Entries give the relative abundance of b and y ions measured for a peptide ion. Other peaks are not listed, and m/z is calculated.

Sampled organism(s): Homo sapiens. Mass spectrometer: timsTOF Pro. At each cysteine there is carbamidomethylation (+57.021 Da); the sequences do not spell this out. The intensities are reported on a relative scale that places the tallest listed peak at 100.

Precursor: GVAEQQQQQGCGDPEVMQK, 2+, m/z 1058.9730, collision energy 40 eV
275.171 [69] y2
406.212 [100] y3
485.235 [29] b5
505.280 [39] y4
613.294 [19] b6
731.376 [40] y6
741.353 [18] b7
869.411 [60] b8
903.424 [35] y8
997.470 [40] b9
1063.455 [34] y9
1120.476 [45] y10
1214.522 [20] b11
1386.570 [21] b13
1504.652 [37] y13
1632.710 [9] y14

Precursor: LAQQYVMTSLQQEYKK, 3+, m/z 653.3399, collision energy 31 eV
275.208 [55] y2
313.187 [19] b3
441.246 [68] b4
562.801 [89] y9++
604.309 [100] b5
628.321 [47] y10++
677.855 [61] y11++
695.372 [21] y5
703.377 [36] b6
759.387 [74] y12++
823.416 [9] y13++
823.431 [52] y6
887.446 [19] y14++
922.964 [72] y15++
1023.547 [40] y8
1124.595 [53] y9
1255.635 [68] y10
1354.703 [44] y11

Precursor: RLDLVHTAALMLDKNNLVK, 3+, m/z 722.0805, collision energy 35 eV
358.227 [45] y6++
367.719 [69] b6++
385.219 [35] b3
415.740 [34] y7++
418.243 [35] b7++
453.761 [52] b8++
472.282 [33] y8++
489.280 [100] b9++
498.303 [36] b4
537.802 [34] y9++
545.822 [75] b10++
587.351 [31] y5
597.372 [49] b5
611.342 [65] b11++
665.382 [29] y12++
667.884 [32] b12++
715.446 [38] y6
725.398 [47] b13++
734.431 [33] b6
789.445 [19] b14++
830.473 [35] y7
846.467 [13] b15++
903.488 [61] b16++
906.516 [37] b8
943.557 [20] y8
948.025 [8] y17++
960.030 [45] b17++
977.553 [16] b9
1009.564 [31] b18++
1074.598 [14] y9
1090.637 [23] b10
1187.682 [73] y10
1258.719 [29] y11
1329.756 [29] y12
1430.804 [39] y13

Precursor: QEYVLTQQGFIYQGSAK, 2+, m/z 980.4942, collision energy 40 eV
258.108 [100] b2
305.182 [30] y3
362.203 [48] y4
421.172 [85] b3
490.262 [63] y5
520.240 [88] b4
633.324 [56] b5
653.325 [57] y6
734.372 [56] b6
766.409 [30] y7
862.430 [56] b7
913.478 [64] y8
970.499 [40] y9
990.489 [11] b8
1098.558 [23] y10
1194.579 [11] b10
1226.616 [33] y11
1327.664 [57] y12
1440.748 [40] y13
1539.817 [93] y14
1598.785 [59] b13

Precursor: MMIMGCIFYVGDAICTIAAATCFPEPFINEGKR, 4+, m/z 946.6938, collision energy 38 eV
263.088 [56] b2
593.814 [62] y10++
603.321 [22] y5
724.265 [52] b6
747.364 [47] y12++
797.888 [49] y13++
833.406 [69] y14++
837.349 [69] b7
868.925 [41] y15++
904.443 [100] y16++
960.526 [46] y8
984.417 [23] b8
1011.509 [32] y18++
1091.525 [56] y19++
1147.481 [26] b9
1148.067 [11] y20++
1183.585 [48] y21++
1186.621 [28] y10
1246.549 [24] b10
1269.609 [26] y23++
1319.144 [37] y24++
1333.690 [13] y11
1474.209 [41] y26++
1489.635 [25] b13

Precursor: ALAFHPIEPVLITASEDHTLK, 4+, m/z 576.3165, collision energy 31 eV
260.197 [66] y2
488.766 [26] b9++
498.303 [54] y4
501.249 [48] y9++
538.300 [100] b10++
540.293 [40] b5
613.330 [23] y5
614.333 [67] y11++
637.346 [10] b6
663.867 [38] y12++
712.393 [33] y13++
750.430 [63] b7
829.405 [68] y7
900.442 [23] y8
1001.490 [44] y9
1075.594 [11] b10
1114.574 [31] y10
1227.658 [22] y11

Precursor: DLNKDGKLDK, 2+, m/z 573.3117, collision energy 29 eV
343.161 [26] b3
375.224 [71] y3
560.340 [26] y5
675.367 [58] y6
771.400 [66] b7
803.462 [30] y7
917.505 [29] y8
999.511 [100] b9

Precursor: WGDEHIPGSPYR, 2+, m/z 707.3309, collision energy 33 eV
359.135 [5] b3
435.235 [20] y3
488.178 [10] b4
522.267 [4] y4
579.289 [6] y5
625.237 [20] b5
676.341 [100] y6
738.321 [42] b6
789.425 [24] y7
835.373 [7] b7
892.395 [6] b8
926.484 [10] y8
979.427 [7] b9
1055.527 [3] y9
1170.554 [7] y10
1227.575 [6] y11

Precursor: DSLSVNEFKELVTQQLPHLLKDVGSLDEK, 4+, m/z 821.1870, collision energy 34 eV
276.155 [42] y2
316.150 [44] b3
391.182 [57] y3
403.182 [41] b4
495.759 [43] y9++
502.251 [33] b5
575.275 [58] b10++
591.298 [40] y5
631.817 [33] b11++
648.320 [23] y6
677.372 [100] y12++
681.351 [87] b12++
725.899 [49] y13++
745.336 [38] b7
747.388 [9] y7
782.441 [23] y14++
846.470 [25] y15++
859.933 [26] b15++
910.499 [12] y16++
961.023 [55] y17++
990.510 [20] y9
1010.557 [12] y18++
1103.594 [42] y10
1149.542 [25] b10
1262.626 [62] b11
1361.695 [41] b12
1450.790 [23] y13